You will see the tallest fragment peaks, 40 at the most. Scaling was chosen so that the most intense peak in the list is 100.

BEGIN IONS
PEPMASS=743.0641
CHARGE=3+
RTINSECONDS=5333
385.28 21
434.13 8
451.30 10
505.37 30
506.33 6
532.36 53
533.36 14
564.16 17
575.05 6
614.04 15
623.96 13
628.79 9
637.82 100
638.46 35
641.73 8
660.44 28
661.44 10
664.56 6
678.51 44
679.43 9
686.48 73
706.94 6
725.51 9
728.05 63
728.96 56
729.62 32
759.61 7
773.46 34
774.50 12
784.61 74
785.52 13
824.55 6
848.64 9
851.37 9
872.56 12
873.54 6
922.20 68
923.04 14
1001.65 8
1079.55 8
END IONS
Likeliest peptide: [+304.2071]-SIPTC[+57.0215]TDFEVIQFPLR, 0.99
Mods: a TMTpro tag on the N-terminus and carbamidomethylation on C5
Monoisotopic mass: 2226.1679 Da
Error: +1.1 ppm
Matched intensity: 54%
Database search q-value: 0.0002
Source protein: SPARC-like protein 1 (SPARCL1, Q14515)
Protein's organism: Homo sapiens
Precursor neutral mass: 2226.170 Da
What each peak is:
* 385.28 = y3
* 532.36 = y4
* 660.44 = y5
* 773.46 = y6
* 872.56 = y7
* 1001.65 = y8
* 575.05 = y9^2
* 505.37 = b2
* 1079.55 = b7
* 614.04 = b8^2
* 678.51 = b9^2
* 728.05 = b10^2
* 784.61 = b11^2
* 848.64 = b12^2
* 922.20 = b13^2
* 506.33 = b2 isotope
* 533.36 = y4 isotope
* 661.44 = y5 isotope
* 774.50 = y6 isotope
* 873.54 = y7 isotope

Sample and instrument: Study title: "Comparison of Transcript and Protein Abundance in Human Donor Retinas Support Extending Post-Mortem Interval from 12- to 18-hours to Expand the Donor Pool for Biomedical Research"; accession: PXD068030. Sample: Homo sapiens. Conditions of this sample: material: retina (macular punch inferior to fovea); mixed in multiplex: post-mortem interval 12 h and 18 h, 7 donors; fraction: high pH fraction 29% acetonitrile. Digestion: trypsin. Fragmentation by CID; spectra measured on Orbitrap Eclipse. Fragments were measured at unit resolution, so match them within 0.5 m/z.